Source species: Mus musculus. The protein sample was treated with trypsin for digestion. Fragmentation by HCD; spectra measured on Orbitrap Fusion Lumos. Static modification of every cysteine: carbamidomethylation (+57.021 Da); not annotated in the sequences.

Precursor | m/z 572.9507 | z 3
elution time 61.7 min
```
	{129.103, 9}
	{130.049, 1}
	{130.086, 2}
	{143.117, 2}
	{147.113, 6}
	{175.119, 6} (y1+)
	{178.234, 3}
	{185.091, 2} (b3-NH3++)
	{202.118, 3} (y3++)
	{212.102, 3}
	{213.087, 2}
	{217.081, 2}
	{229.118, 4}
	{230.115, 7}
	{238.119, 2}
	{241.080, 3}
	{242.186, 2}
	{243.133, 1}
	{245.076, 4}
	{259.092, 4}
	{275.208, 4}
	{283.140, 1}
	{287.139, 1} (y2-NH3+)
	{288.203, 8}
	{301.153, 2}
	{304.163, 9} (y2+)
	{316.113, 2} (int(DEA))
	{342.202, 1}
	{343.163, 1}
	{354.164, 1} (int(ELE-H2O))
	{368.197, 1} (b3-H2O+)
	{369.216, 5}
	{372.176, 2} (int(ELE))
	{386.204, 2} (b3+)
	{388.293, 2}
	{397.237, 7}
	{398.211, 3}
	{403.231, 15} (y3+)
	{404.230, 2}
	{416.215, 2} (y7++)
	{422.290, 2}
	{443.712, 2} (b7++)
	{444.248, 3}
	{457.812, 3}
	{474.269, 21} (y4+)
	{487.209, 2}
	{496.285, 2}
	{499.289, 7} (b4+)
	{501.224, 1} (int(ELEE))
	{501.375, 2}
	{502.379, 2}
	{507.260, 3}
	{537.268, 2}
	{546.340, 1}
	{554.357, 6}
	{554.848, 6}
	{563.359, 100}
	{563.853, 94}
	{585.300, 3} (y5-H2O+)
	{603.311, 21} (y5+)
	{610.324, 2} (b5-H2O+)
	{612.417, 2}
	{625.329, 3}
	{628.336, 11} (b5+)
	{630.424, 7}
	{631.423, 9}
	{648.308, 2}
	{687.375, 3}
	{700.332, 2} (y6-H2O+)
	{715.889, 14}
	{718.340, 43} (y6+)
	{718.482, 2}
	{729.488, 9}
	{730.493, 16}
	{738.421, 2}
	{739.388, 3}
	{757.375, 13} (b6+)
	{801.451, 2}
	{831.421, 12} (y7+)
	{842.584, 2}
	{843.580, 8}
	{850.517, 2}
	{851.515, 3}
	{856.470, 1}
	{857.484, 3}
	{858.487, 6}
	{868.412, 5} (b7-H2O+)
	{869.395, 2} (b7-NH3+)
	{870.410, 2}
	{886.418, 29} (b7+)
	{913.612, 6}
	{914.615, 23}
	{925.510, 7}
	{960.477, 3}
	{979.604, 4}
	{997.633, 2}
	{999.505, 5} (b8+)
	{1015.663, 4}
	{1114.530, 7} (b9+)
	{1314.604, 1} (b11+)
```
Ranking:
#1 KQELEEELDEAVER - near certain
Modifications: none
Theoretical neutral mass: 1715.8214 Da
Protein: Neuroendocrine convertase 2 (Pcsk2, P21661)
Location: 615-628
Protein's organism: Mus musculus
Measured neutral mass: 1715.830 Da
Order not fixed by the main ion series: K1-E3